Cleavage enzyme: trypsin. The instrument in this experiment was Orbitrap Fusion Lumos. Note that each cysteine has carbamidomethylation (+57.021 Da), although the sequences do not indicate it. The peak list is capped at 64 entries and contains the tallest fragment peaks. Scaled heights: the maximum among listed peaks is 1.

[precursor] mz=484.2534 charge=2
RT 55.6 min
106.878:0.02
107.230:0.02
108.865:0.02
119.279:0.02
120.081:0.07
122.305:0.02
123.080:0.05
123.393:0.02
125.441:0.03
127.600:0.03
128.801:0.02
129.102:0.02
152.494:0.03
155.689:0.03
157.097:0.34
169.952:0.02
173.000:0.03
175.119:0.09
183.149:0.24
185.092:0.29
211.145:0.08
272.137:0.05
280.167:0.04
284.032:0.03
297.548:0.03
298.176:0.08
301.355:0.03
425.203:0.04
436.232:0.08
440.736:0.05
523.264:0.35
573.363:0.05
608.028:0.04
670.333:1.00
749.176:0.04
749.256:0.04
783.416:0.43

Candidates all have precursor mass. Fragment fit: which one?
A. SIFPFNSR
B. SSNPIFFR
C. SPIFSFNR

Best fit: C

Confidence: 99%
Ion assignments: 670.333 [y5] | 783.416 [y6] | 523.264 [y4] | 157.097 [a2] | 185.092 [b2] | 183.149 [int PI-CO] | 175.119 [y1] | 298.176 [b3] | 211.145 [int PI] | 436.232 [y3] | 120.081 [imm(F)] | 272.137 [y2-NH3] | 440.736 [y7^2] | 280.167 [b3-H2O]